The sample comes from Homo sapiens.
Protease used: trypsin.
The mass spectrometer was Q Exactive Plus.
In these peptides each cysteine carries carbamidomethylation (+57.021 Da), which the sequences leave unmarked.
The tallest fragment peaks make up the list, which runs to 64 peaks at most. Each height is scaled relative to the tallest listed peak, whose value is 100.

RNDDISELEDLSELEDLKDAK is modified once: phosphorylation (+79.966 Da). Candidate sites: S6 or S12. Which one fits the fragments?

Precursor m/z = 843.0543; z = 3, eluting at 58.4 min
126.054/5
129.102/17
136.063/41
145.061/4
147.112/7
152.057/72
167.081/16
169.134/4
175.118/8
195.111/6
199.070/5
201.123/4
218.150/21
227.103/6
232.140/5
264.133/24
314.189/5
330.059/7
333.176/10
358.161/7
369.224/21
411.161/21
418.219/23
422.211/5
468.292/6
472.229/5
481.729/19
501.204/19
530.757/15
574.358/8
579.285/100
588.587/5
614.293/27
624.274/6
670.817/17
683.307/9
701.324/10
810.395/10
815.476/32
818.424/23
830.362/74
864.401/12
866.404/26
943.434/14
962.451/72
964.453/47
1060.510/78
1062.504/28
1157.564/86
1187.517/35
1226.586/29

Site = S12; peptide = RNDDISELEDLS[Phospho]ELEDLKDAK. Placement on S12 fits y11++ at 670.817, b7 at 830.362 and b10 at 1187.517; placement on S6 does not.

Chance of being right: 99%
Peak identities:
m/z 129.102: y1-H2O
m/z 147.112: y1
m/z 201.123: y2-NH3
m/z 218.150: y2
m/z 333.176: y3
m/z 358.161: LED internal
m/z 472.229: b8++
m/z 501.204: b4
m/z 574.358: y5
m/z 614.293: b5
m/z 670.817: y11++
m/z 683.307: b6-H2O
m/z 701.324: b6
m/z 810.395: p-H3PO4+++
m/z 818.424: y7
m/z 830.362: b7
m/z 1187.517: b10